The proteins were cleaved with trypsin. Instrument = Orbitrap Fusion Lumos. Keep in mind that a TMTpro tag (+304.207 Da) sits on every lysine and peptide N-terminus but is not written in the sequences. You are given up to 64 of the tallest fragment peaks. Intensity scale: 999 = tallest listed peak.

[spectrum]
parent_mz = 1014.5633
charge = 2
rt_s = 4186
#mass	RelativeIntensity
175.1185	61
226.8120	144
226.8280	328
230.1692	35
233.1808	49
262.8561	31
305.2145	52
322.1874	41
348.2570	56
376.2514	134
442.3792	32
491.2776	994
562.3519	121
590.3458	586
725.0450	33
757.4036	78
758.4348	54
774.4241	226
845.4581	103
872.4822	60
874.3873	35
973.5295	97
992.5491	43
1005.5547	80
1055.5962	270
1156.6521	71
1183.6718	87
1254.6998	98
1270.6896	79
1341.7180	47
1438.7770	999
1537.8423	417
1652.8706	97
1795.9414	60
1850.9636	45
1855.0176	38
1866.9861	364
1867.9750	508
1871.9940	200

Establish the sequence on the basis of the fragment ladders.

With m/z 1014.5633 and charge 2+, the precursor has a neutral mass of 2027.112 Da.

In the y series, reading runs from the C-terminus and begins at water plus a proton (19.018):
y1 175.1185: +156.1007 = R
y2 322.1874: +147.0689 = F
y? 774.4241: +452.2367 = a stretch of undetermined residues
y? 845.4581: +71.0340 = A
y? 1055.5962: +210.1381 = a gap that could be L/I + P
y? 1156.6521: +101.0559 = T
y? 1270.6896: +114.0375 = N
y? 1341.7180: +71.0284 = A
y? 1438.7770: +97.0590 = P
y? 1537.8423: +99.0653 = V
y? 1652.8706: +115.0283 = D
Subtracting the last y ion from MH+: 375.25 = A with the terminal +304.21

Reading the b ions from the N-terminus, with a proton (1.007) as the start:
b1 376.2514: +375.2441 = A with the terminal +304.21
b2 491.2776: +115.0262 = D
b3 590.3458: +99.0682 = V
b5 758.4348: +168.0890 = a gap that could be A + P
b6 872.4822: +114.0474 = N
b7 973.5295: +101.0473 = T
b9 1183.6718: +210.1423 = a gap that could be L/I + P
b10 1254.6998: +71.0280 = A

These steps get as far as ADVPANT[210.1423]A[452.2367]FR, leaving the gaps open.

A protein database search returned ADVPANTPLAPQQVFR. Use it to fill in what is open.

PL weighs 210.137, for the gap of 210.1423.
PQQV weighs 452.238, for the gap of 452.2367.
The whole peptide comes to 2027.112 Da, against 2027.112 measured.

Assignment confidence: almost certain, 99%
Fragment assignments:
* 1438.7770 = y13
* 491.2776 = b2
* 590.3458 = b3
* 1537.8423 = y14
* 1055.5962 = y9
* 774.4241 = y6
* 376.2514 = b1
* 562.3519 = a3
* 845.4581 = y7
* 1254.6998 = b10
* 1652.8706 = y15
* 973.5295 = b7
* 1183.6718 = b9
* 1005.5547 = precursor-H2O(2+)
* 1270.6896 = y11
* 757.4036 = y6-NH3
* 1156.6521 = y10
* 175.1185 = y1
* 872.4822 = b6
* 348.2570 = a1
* 758.4348 = b5
* 305.2145 = whole tag
* 1341.7180 = y12
* 322.1874 = y2